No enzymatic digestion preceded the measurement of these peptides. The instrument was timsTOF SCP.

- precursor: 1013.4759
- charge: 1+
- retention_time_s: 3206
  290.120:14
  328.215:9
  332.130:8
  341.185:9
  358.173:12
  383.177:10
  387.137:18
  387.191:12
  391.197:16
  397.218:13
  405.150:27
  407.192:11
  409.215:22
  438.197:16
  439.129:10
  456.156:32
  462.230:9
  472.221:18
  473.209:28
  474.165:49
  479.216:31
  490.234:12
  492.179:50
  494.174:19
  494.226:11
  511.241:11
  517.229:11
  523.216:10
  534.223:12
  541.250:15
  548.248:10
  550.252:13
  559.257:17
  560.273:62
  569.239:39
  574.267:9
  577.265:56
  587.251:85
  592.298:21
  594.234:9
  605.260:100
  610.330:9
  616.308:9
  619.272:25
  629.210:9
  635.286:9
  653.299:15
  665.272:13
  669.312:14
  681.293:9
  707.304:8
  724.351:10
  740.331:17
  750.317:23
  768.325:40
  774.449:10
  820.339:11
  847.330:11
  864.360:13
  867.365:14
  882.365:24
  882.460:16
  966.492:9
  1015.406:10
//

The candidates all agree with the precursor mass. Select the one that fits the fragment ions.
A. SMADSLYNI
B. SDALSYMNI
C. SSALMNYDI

A fits best. Totals of matched b and y ions: 8 for A, 3 for B and 2 for C.

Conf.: high, 99%
Ion assignments: {"605.260": "b6", "587.251": "b6-H2O", "577.265": "a6", "492.179": "b5", "474.165": "b5-H2O", "768.325": "b7", "479.216": "int DSLY", "405.150": "b4", "882.365": "b8", "750.317": "b7-H2O", "409.215": "y3", "592.298": "y5-NH3", "387.137": "b4-H2O", "740.331": "a7", "391.197": "y3-H2O", "290.120": "b3", "864.360": "b8-H2O", "387.191": "int ADSL", "724.351": "y6"}